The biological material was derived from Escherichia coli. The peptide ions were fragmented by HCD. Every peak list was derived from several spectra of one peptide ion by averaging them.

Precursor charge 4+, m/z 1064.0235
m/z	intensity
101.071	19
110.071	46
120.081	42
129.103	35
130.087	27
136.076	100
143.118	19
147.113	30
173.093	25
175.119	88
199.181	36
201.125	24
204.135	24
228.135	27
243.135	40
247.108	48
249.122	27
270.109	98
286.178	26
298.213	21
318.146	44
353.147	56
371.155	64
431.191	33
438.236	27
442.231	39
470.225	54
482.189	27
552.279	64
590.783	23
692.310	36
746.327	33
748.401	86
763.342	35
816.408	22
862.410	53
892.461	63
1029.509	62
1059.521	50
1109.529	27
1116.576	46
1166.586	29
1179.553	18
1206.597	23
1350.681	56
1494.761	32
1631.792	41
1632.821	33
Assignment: SGSQANFAVYTALLEPGDTVLGMN(deam)LAHGGHLTHGSPVNFSGK, 90%
Modified residues: deamidation on N24
Elemental formula: C187H286N52O60S
Bonds covered: 14 of 41
Protein match: Serine hydroxymethyltransferase (glyA, P0A825)
Residues whose order the peaks leave open: S1-A5, N6-F7, Y10-V20, L21-A26, G28-T32, G34-S35, P36-V37, F39-S40
Fragment matches: [(147.11, "y1"), (204.14, "y2"), (438.24, "y4"), (552.28, "y5"), (748.40, "y7"), (892.46, "y9"), (1029.51, "y10"), (1494.76, "y15"), (1631.79, "y16"), (816.41, "y16²⁺"), (1116.58, "y22²⁺"), (431.19, "b5"), (692.31, "b7"), (763.34, "b8"), (862.41, "b9"), (1350.68, "b40³⁺"), (129.10, "y1-H2O"), (130.09, "y1-NH3"), (746.33, "b8-NH3"), (1179.55, "b12-H2O"), (1632.82, "b16-NH3"), (1059.52, "parent-H2O⁴⁺"), (173.09, "int TA"), (201.13, "int TV"), (243.14, "int LE"), (270.11, "int PGD"), (286.18, "int TAL"), (298.21, "int ALL"), (371.16, "int PGDT"), (470.23, "int PGDTV"), (101.07, "imm(Q)"), (110.07, "imm(H)"), (120.08, "imm(F)"), (136.08, "imm(Y)")]